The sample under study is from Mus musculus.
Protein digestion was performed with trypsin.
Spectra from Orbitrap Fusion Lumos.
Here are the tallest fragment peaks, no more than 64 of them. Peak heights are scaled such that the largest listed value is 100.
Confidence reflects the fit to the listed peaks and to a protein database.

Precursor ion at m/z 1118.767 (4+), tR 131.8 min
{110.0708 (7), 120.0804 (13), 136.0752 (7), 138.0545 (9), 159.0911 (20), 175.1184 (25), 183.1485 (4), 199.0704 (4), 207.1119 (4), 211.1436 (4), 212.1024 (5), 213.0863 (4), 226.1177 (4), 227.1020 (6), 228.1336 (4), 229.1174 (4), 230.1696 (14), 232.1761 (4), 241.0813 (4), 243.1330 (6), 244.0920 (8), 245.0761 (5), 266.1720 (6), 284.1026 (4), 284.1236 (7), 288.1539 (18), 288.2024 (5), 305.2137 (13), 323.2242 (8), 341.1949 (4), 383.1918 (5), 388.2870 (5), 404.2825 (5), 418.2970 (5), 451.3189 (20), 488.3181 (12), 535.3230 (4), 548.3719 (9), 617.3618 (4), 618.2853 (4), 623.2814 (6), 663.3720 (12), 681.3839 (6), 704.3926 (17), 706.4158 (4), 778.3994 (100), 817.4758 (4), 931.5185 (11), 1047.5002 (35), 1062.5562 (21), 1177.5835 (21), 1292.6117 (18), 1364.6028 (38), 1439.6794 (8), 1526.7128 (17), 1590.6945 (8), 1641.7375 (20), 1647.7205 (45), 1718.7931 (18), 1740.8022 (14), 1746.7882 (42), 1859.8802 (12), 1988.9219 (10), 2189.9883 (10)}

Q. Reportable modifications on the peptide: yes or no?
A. Yes, as follows: a TMTpro tag on the N-terminus and deamidation on N4.

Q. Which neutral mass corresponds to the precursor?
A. The expression (m/z − 1.00728) × 4 evaluates to 4471.039 Da.

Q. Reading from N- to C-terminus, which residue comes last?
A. Arginine, i.e. R.

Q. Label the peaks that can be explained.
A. 778.40 b4, 1647.72 b13, 1746.79 b14, 1364.60 b10, 1047.50 b7, 175.12 y1, 1062.56 y9, 1177.58 y10, 1641.74 y14, 159.09 imm. W, 1718.79 a14, 1292.61 y11, 704.39 y6, 1526.71 y13, 1740.80 y15, 305.21 tag ion, 120.08 imm. F, 663.37 b3, 488.32 y4, 1859.88 b15, 931.52 y8, 1988.92 b16, 2189.99 b18, 1439.68 y12, 1590.69 b12, 244.09 NE internal, 284.12 PEG internal, 243.13 IE internal, 227.10 EP internal, 383.19 PEGV internal, 288.20 y2, 617.36 y5, 228.13 NL internal, 213.09 PD internal, 817.48 y7, 618.29 b9(2+)

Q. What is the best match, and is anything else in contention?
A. [TMTpro]-SRDN[Deamidated]GPDGMEPEGVIESNWNEIVDSFDDMNLSESLLR
Chance of being right: 98%

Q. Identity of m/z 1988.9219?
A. m/z 1988.9219 is labelled b16, which refers to the first 16 residues (SRDNGPDGMEPEGVIE), charge 1+.

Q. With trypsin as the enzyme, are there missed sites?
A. The peptide has 1, after R2.

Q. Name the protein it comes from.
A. Eukaryotic initiation factor 4A-I (Eif4a1, P60843), residues 9 to 45.